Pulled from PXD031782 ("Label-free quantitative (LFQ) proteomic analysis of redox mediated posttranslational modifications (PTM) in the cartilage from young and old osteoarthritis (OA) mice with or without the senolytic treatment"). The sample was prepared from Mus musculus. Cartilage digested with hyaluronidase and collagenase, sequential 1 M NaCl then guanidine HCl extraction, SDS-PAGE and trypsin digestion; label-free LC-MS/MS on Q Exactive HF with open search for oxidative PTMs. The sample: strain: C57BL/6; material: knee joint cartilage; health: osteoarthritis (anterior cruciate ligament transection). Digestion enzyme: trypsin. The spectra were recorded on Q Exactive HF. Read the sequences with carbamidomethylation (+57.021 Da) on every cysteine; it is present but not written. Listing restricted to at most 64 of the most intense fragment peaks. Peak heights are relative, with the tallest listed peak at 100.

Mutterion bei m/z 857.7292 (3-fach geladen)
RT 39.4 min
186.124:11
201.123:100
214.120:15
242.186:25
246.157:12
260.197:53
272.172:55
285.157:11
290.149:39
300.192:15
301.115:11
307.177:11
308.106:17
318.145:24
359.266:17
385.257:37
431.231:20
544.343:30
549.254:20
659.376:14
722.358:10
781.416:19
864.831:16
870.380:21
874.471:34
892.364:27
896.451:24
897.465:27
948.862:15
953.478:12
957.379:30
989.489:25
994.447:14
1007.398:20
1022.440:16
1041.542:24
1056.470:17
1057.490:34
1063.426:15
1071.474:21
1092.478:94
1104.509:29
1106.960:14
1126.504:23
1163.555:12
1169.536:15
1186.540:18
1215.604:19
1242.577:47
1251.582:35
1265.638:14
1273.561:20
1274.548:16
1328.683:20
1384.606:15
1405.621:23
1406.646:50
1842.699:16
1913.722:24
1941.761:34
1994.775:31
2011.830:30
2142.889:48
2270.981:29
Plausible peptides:
1. SIVNNGHSFNVEFDDSQDNAVLK + a sodium ion in place of a proton (+21.982 Da) (site open)	high
Interpreted peaks:
mz,ion
201.12,b2
242.19,y2-H2O
260.20,y2
285.16,int. NAV
300.19,b3
301.12,int. DNA
359.27,y3
544.34,y5
659.38,y6
722.36,b7
874.47,y8
989.49,y9
1104.51,y10
1106.96,b20 2+
1242.58,y22 2+
1251.58,y11
1384.61,y12-H2O